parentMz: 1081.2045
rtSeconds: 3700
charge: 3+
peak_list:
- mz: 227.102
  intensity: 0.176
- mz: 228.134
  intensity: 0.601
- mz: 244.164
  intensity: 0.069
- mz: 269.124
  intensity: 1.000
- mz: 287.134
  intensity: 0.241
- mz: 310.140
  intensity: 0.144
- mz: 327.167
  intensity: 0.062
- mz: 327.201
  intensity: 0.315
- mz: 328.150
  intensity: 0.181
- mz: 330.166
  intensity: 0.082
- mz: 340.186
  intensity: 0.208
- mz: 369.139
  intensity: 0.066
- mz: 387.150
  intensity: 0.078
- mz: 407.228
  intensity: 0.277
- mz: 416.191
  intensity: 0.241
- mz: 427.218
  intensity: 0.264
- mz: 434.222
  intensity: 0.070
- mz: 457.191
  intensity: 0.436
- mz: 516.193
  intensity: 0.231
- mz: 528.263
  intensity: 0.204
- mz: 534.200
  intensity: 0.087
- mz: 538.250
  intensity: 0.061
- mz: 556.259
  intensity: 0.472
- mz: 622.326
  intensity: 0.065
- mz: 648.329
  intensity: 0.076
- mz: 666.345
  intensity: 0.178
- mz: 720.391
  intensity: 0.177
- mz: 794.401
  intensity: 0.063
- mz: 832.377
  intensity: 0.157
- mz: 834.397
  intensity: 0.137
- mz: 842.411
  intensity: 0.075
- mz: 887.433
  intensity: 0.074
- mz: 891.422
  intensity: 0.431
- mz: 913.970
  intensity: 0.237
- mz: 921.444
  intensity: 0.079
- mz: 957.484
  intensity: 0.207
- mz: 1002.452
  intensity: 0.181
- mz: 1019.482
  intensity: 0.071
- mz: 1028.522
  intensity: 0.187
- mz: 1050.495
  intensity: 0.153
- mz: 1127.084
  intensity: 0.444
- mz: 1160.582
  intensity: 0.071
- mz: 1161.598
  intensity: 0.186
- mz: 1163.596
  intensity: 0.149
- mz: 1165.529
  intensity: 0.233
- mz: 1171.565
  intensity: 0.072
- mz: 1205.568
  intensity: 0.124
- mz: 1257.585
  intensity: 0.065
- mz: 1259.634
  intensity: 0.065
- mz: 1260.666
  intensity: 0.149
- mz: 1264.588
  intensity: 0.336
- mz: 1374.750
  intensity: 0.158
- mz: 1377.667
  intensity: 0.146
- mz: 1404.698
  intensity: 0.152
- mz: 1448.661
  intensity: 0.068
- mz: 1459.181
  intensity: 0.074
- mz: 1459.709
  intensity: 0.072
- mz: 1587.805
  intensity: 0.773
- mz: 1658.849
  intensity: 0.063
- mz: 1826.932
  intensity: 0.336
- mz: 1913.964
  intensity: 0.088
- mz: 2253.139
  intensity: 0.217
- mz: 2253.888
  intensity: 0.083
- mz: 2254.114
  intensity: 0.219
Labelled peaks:
y4 434.222
y8 921.444
y9 +E 1050.495
y10 +D 1165.529
y11 +V 1264.588
y12 +I 1377.667
y14 +PL 1587.805
y14 2+ 794.401
y15 +A 1658.849
y17 +PA 1826.932
y17 2+ 913.970
y18 +S 1913.964
y18 2+ 957.484
y21 +PIE 2253.139
y21 2+ 1127.084
b3 +NAT 287.134
b26 2+ 1404.698
y3-NH3 330.166
b3-H2O 269.124
b4-H2O 416.191
int. PE 227.102
int. PET-H2O 310.140
int. SPAA 327.167
int. PET 328.150
int. PIE 340.186
int. TEVP 427.218
int. PETE 457.191
int. PETEV 556.259
Potential peptides:
1) NATFPETEVPIESPAAPLIVDEEKTESAEK (90%)
Mods: none
Precursor mass error: -0.3 ppm
Intensity explained: 57%
Bonds covered: 12 of 29
Taxon: Phaeodactylum tricornutum
Measured neutral mass: 3240.592 Da

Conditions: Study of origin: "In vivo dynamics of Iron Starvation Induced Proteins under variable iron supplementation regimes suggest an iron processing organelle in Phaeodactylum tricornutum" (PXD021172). Sample species: Phaeodactylum tricornutum. Sample details: material: cells. The protein sample was treated with trypsin for digestion. Spectrometer: Q Exactive Plus.